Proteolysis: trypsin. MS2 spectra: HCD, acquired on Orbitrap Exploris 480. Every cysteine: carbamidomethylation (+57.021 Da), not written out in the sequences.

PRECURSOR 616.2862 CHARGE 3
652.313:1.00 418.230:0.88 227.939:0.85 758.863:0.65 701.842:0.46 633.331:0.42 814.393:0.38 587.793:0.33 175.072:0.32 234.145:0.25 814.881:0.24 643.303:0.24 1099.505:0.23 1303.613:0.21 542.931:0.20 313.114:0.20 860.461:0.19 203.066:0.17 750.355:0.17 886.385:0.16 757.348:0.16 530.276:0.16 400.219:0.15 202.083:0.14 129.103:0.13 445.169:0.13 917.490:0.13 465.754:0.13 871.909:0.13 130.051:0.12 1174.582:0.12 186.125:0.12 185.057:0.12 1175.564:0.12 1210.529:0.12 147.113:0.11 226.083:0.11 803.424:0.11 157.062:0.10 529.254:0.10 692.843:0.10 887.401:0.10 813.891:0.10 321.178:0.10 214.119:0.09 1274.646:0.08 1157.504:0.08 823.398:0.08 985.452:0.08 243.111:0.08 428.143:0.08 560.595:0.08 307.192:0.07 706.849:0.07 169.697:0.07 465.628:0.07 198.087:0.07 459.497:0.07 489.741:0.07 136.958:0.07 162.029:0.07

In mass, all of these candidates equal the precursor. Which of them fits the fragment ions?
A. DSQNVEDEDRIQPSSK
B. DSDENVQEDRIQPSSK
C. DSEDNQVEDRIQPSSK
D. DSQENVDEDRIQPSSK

Which one? A, DSQNVEDEDRIQPSSK. The b and y ion matches total 14 for A, 7 for B, 7 for C and 10 for D.

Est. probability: 99%
Annotation: 652.313 -> y11++ | 418.230 -> y4 | 758.863 -> y13++ | 701.842 -> y12++ | 587.793 -> y10++ | 175.072 -> a2 | 234.145 -> y2 | 643.303 -> y11-H2O++ | 1303.613 -> y11 | 313.114 -> b3-H2O | 203.066 -> b2 | 750.355 -> y13-NH3++ | 530.276 -> y9++ | 400.219 -> y4-H2O | 129.103 -> y1-H2O | 445.169 -> b4 | 465.754 -> y8++ | 1174.582 -> y10 | 186.125 -> int. NV-CO | 185.057 -> b2-H2O | 147.113 -> y1 | 692.843 -> y12-H2O++ | 813.891 -> y14-H2O++ | 321.178 -> y3 | 214.119 -> int. NV | 243.111 -> int. QN | 428.143 -> b4-NH3